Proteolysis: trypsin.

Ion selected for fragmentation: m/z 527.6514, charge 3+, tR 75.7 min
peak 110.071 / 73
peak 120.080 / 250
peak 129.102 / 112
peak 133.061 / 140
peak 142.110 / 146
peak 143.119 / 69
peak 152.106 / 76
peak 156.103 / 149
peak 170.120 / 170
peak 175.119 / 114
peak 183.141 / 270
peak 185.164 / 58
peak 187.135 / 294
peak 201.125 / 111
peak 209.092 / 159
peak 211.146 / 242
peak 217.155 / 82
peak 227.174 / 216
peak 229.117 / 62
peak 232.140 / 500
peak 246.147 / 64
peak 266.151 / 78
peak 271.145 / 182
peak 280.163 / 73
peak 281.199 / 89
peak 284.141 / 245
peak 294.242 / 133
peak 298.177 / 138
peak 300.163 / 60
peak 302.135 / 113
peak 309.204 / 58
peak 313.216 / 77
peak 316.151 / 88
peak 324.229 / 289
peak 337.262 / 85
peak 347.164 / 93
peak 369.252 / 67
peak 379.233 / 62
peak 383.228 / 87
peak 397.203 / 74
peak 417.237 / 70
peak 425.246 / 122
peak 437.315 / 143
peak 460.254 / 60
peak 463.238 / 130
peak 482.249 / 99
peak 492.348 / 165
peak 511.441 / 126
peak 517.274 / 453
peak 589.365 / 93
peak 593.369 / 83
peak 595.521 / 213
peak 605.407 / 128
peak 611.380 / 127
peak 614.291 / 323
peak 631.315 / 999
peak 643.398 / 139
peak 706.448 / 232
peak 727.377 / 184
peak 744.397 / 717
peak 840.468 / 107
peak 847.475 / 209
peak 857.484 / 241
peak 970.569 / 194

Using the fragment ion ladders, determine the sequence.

The precursor, m/z 527.6514 with charge state 3+, has neutral mass 1579.932 Da.

y-ion series, C-terminus onward, starting at 19.018 (water plus a proton):
y1 175.119: +156.101 = R
y2 232.140: +57.021 = G
y3 347.164: +115.024 = D
y4 460.254: +113.090 = L/I
y5 517.274: +57.020 = G
y6 631.315: +114.041 = N
y7 744.397: +113.082 = L/I
y8 857.484: +113.087 = L/I
y9 970.569: +113.085 = L/I
Going from the last y ion to the whole peptide (MH+): 610.37 = an open gap

So far the sequence reads (610.37 Da)LLLNGLDGR, with masses in place of the unread parts. Any L could be I.

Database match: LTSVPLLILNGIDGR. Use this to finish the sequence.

LTSVPL weighs 610.369, for the gap of 610.37.
The whole peptide comes to 1579.930 Da, against 1579.932 measured.

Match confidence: high, 99%
Identified fragments: y1 = 175.119, internal-ID-28 = 201.125, internal-PL = 211.146, internal-LL = 227.174, internal-ID = 229.117, y2 = 232.140, internal-PLL = 324.229, y3 = 347.164, b4-18 = 383.228, internal-PLLI = 437.315, y4 = 460.254, y5 = 517.274, b6-18 = 593.369, b6 = 611.380, y6-17 = 614.291, y6 = 631.315, b7-18 = 706.448, y7-17 = 727.377, y7 = 744.397, y8 = 857.484, y9 = 970.569